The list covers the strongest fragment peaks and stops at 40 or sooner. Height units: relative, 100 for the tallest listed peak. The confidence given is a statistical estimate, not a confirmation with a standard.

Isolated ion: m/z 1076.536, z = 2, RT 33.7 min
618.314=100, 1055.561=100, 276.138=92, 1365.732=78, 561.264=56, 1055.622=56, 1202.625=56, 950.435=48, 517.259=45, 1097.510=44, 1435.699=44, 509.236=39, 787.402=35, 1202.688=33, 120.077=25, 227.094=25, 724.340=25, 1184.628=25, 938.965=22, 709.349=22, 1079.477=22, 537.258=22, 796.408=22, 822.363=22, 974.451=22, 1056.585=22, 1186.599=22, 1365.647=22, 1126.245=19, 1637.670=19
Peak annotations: y6 618.31 | y10 1055.56 | b2 276.14 | y12 1365.73 | b5 561.26 | y11 1202.63 | b8 950.44 | y5 517.26 | b9 1097.51 | b12 1435.70 | y14-H2O 2+ 787.40 | a1 120.08 | y11-H2O 1184.63 | y17 2+ 938.97 | b9-H2O 1079.48 | y14 2+ 796.41
Putative IDs:
1. FQLGDPEYFPQLVTPSGEK, 90%
PTMs: none; Intensity explained: 69%; Cleavages seen: 8 of 18; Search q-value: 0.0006; Order not fixed by the main ion series: F1-Q2, L3-D5, P6-E7, P10-L12, P15-K19

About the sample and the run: The sample was prepared from Opisthorchis viverrini. The peptides come from proteins digested with trypsin. The mass spectrometer used for acquisition was TripleTOF 6600.